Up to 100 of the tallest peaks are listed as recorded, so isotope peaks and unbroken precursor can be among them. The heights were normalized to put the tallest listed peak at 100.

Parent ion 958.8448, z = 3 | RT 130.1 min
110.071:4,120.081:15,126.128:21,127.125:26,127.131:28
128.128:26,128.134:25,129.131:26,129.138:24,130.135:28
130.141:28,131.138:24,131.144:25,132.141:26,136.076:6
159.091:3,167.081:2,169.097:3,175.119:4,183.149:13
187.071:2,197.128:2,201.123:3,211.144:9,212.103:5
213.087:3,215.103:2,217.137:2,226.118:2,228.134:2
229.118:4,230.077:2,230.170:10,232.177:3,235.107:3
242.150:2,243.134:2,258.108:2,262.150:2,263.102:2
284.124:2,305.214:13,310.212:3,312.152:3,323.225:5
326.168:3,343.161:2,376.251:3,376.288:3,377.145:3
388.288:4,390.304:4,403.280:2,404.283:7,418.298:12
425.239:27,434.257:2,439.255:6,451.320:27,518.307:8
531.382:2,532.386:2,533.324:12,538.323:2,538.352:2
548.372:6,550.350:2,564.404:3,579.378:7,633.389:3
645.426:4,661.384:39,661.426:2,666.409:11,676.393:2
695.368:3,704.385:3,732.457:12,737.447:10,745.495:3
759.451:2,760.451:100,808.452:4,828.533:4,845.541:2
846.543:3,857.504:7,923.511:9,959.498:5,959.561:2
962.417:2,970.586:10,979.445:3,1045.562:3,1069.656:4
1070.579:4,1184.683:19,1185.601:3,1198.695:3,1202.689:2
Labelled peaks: 451.320 (y1 +K[TMTpro]), 579.378 (y2 +Q), 666.409 (y3 +S), 737.447 (y4 +A), 923.511 (y6 +GE), 1070.579 (y7 +F), 1185.601 (y8 +D), 404.283 (b1 +[TMTpro]-V), 533.324 (b2 +E), 661.384 (b3 +Q), 760.451 (b4 +V), 857.504 (b5 +P), 970.586 (b6 +I), 1069.656 (b7 +V), 1184.683 (b8 +D), 425.239 (y5-NH3++), 376.288 (a1), 633.389 (a3), 732.457 (a4), 183.149 (internal-PI-CO), 187.071 (internal-GE), 197.128 (internal-VP), 201.123 (internal-DI-CO), 211.144 (internal-PI), 215.103 (internal-VD), 228.134 (internal-QV), 229.118 (internal-DI), 230.077 (internal-ND), 235.107 (internal-DF-CO), 258.108 (internal-EQ), 263.102 (internal-DF), 310.212 (internal-VPI), 377.145 (internal-FND), 538.323 (internal-PIVDI), 120.081 (immonium F), 305.214 (tag ion), 126.128 (reporter), 127.125 (reporter), 127.131 (reporter), 128.128 (reporter), 128.134 (reporter), 129.131 (reporter), 129.138 (reporter), 130.135 (reporter), 130.141 (reporter), 131.138 (reporter), 131.144 (reporter), 132.141 (reporter)
Top candidate: [TMTpro]-VEQVPIVDIMFNDFGEASQK[TMTpro] - 99%
PTMs: a TMTpro tag on the N-terminus and a TMTpro tag on K20
Theoretical neutral mass: 2873.5130 Da
Mass error: -0.2 ppm
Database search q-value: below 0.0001
Source protein: Collagen alpha-1(V) chain (Col5a1, O88207)
Protein's organism: Mus musculus

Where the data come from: Taxon: Mus musculus. Conditions of this sample: material: chondrocytes; extract: total protein (unenriched); fraction: 06. The digest was prepared with trypsin. MS instrument: Orbitrap Fusion Lumos.